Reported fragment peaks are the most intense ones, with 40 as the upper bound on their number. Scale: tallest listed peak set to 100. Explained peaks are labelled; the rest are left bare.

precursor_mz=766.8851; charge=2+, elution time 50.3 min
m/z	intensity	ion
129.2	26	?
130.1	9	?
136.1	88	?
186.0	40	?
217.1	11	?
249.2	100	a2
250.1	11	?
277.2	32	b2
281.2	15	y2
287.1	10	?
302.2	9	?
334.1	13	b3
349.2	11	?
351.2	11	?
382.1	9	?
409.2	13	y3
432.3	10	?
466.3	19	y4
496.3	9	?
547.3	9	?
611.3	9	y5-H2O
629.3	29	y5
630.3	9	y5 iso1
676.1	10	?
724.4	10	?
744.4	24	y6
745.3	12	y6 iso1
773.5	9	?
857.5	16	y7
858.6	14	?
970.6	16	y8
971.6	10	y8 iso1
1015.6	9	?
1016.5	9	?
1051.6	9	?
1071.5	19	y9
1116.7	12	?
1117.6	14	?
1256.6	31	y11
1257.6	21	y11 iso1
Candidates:
  YLGQTLLDYGKFD 99%
Matched intensity: 52%; Cleavages seen: 10 of 12; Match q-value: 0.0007; Protein match: Extracellular solute-binding protein family 1 (Ccel_0145, B8I4H9); Residues: 149-161; Species: Ruminiclostridium cellulolyticum; Neutral mass: 1531.756 Da

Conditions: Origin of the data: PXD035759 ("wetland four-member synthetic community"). Recorded for this sample: organism: Ruminiclostridium cellulolyticum + Desulfovibrio vulgaris + Methanospirillum hungatei + Methanosaeta concilii; strain: H10 + Hildenborough + JF-1 + GP6; material: cells (quad-culture cell pellet); medium: modified VM medium with 10 g/L cellulose. The sample was digested using trypsin. MS2 spectra: HCD, acquired on LTQ Orbitrap Elite. Fragment masses are of low resolution, good to about 0.5 m/z.